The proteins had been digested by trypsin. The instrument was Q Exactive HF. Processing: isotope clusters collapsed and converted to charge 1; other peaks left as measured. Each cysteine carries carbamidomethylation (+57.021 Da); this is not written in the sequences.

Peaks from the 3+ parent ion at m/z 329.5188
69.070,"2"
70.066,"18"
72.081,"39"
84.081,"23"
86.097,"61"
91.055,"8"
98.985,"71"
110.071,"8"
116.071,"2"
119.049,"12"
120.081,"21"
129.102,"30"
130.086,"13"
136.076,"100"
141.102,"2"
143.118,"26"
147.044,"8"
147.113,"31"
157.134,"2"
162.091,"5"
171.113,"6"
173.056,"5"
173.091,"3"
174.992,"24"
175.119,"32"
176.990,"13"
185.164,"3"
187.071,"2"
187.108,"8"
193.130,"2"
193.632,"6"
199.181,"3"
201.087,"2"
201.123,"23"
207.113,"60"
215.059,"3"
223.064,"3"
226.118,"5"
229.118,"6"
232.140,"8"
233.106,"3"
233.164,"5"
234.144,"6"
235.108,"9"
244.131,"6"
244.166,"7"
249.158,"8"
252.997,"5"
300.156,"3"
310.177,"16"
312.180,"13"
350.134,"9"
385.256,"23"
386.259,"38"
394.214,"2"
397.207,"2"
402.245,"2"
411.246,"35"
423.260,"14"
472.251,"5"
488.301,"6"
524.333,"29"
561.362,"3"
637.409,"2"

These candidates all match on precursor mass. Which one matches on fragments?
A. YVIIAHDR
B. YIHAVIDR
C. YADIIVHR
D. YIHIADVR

Answer C: YADIIVHR. Compare the matched b and y ions: 1 for A, 1 for B, 7 for C and 1 for D.

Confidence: 99%
Marked peaks: 136.076 -> immonium Y, 86.097 -> immonium L/I, 207.113 -> a2, 72.081 -> immonium V, 411.246 -> y3, 175.119 -> y1, 524.333 -> y4, 201.123 -> int DI-CO, 312.180 -> y2, 235.108 -> b2, 350.134 -> b3, 110.071 -> immonium H, 229.118 -> int DI, 300.156 -> int ADI, 637.409 -> y5, 187.071 -> int AD, 394.214 -> y3-NH3